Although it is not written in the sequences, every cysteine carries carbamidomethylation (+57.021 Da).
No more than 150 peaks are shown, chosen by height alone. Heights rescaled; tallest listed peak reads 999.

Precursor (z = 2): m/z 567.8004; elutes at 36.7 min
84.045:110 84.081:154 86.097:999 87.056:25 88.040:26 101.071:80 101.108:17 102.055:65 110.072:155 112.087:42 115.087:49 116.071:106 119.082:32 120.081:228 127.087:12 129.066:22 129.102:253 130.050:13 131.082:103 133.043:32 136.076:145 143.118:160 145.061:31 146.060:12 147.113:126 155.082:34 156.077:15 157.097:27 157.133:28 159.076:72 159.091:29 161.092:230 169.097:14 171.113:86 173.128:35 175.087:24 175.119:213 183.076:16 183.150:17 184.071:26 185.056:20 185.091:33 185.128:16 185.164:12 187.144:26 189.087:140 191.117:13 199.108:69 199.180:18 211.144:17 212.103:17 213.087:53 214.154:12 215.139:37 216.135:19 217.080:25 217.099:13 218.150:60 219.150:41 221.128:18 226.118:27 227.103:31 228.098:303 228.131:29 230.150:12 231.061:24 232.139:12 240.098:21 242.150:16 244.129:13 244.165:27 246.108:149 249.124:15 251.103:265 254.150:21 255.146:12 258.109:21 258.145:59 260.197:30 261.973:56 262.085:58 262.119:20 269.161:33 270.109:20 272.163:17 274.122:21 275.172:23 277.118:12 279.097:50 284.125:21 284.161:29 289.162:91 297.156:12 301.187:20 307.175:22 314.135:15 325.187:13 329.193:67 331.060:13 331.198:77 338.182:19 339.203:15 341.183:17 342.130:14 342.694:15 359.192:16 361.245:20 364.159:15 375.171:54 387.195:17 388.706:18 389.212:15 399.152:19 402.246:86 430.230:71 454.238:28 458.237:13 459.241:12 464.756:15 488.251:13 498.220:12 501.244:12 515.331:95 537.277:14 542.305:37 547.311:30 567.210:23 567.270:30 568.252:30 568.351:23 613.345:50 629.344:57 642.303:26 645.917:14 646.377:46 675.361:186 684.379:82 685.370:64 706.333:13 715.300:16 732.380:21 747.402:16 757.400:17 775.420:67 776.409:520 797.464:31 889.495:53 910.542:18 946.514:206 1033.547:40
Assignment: TSGITCLINR [99%]
Mods: only the fixed ones; Chemical formula: C46H83N15O16S; Theoretical neutral mass: 1133.5863 Da; Share of listed intensity explained: 48%; Cleavages seen: 9 of 9; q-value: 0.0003; Protein match: Transmembrane glycoprotein NMB (LOC119868892, A0A8C0PKR3); Protein positions: 389-398; Species: Canis lupus; Stretches of unproven order: none
Fragment annotation: immonium L/I at 86.097 | immonium N at 87.056 | immonium R-NH3 at 112.087 | immonium C(cam) at 133.043 | GI-CO internal at 143.118 | SG internal at 145.061 | a2 at 161.092 | GI internal at 171.113 | y1 at 175.119 | IT-CO internal at 187.144 | b2 at 189.087 | IT internal at 215.139 | b3-H2O at 228.098 | b3 at 246.108 | GIT-H2O internal at 254.150 | SGI internal at 258.145 | TC internal at 262.085 | GIT internal at 272.163 | CL internal at 274.122 | y2 at 289.162 | a4 at 331.198 | y5++ at 338.182 | b4-H2O at 341.183 | b4 at 359.192 | ITC internal at 375.171 | y6++ at 388.706 | y3 at 402.246 | y8-H2O++ at 464.756 | ITCL internal at 488.251 | y4 at 515.331 | y5 at 675.361 | y6 at 776.409 | y7 at 889.495 | y8 at 946.514 | y9 at 1033.547

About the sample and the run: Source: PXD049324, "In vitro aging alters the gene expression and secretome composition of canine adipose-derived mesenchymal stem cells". Species: Canis lupus familiaris. The sample: strain: adipose-derived mesenchymal stem cells; material: secretome (conditioned culture medium); health: healthy donor; medium: serum-free DMEM low glucose, 48 h; extract: TCA/deoxycholate protein precipitation, trypsin digest. For digestion, trypsin was used. Spectrometer: Q Exactive Plus.